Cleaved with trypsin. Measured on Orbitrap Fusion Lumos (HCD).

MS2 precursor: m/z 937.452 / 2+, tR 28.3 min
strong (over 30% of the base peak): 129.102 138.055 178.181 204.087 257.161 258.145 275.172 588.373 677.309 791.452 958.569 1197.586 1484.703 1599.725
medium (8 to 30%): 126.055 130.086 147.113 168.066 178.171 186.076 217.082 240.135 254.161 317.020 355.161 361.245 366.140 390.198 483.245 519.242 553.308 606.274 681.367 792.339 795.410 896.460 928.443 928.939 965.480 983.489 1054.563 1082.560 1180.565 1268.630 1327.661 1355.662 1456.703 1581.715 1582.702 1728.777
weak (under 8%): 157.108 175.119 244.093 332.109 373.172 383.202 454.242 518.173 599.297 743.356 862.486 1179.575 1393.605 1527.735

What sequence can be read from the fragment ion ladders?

The precursor ion (m/z 937.452, charge 2+) has a neutral mass of 1872.889 Da.

y ions: C-terminus first, starting mass water plus a proton (19.018):
y1 147.113: +128.095 = K
y2 275.172: +128.059 = Q
y3 390.198: +115.026 = D
y4 519.242: +129.044 = E
y5 606.274: +87.032 = S
y6 677.309: +71.035 = A
y7 792.339: +115.030 = D
Subtract the last y ion from the whole peptide (MH+): 1081.56 = a stretch that the mass alone does not identify

We read the b series from the N-terminus, starting from a proton (1.007):
b2 254.161: +253.154 = a gap consistent with P + R
b3 383.202: +129.041 = E
b4 454.242: +71.040 = A
b5 553.308: +99.066 = V
b6 681.367: +128.059 = Q
b7 795.410: +114.043 = N
b8 896.460: +101.050 = T
b9 983.489: +87.029 = S
b10 1082.560: +99.071 = V
b11 1197.586: +115.026 = D
b12 1268.630: +71.044 = A
b13 1355.662: +87.032 = S
b14 1484.703: +129.041 = E
b15 1599.725: +115.022 = D
Taking water and the last b ion from MH+ leaves 256.16 = a gap consistent with K + Q

Putting the steps together: [253.154]EAVQNTSVDASEDQK. This is not a full sequence.

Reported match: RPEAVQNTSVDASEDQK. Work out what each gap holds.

Gap 253.154 -> RP (253.154)
Whole peptide: calculated 1872.881 Da, measured 1872.889.

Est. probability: 99%
Matched peaks:
  147.113 y1+
  275.172 y2+
  390.198 y3+
  519.242 y4+
  606.274 y5+
  677.309 y6+
  792.339 y7+
  254.161 b2+
  383.202 b3+
  454.242 b4+
  553.308 b5+
  681.367 b6+
  795.410 b7+
  896.460 b8+
  983.489 b9+
  1082.560 b10+
  1197.586 b11+
  599.297 b11++
  1268.630 b12+
  1355.662 b13+
  1484.703 b14+
  1599.725 b15+
  129.102 y1-H2O+
  130.086 y1-NH3+
  257.161 y2-H2O+
  258.145 y2-NH3+
  373.172 y3-NH3+
  965.480 b9-H2O+
  483.245 b9-H2O++
  1179.575 b11-H2O+
  1180.565 b11-NH3+
  1581.715 b15-H2O+
  1582.702 b15-NH3+
  1054.563 a10+
  1327.661 a13+
  1456.703 a14+
  928.443 parent-H2O++
  928.939 parent-NH3++
  217.082 SE internal
  244.093 DQ internal
  332.109 SED internal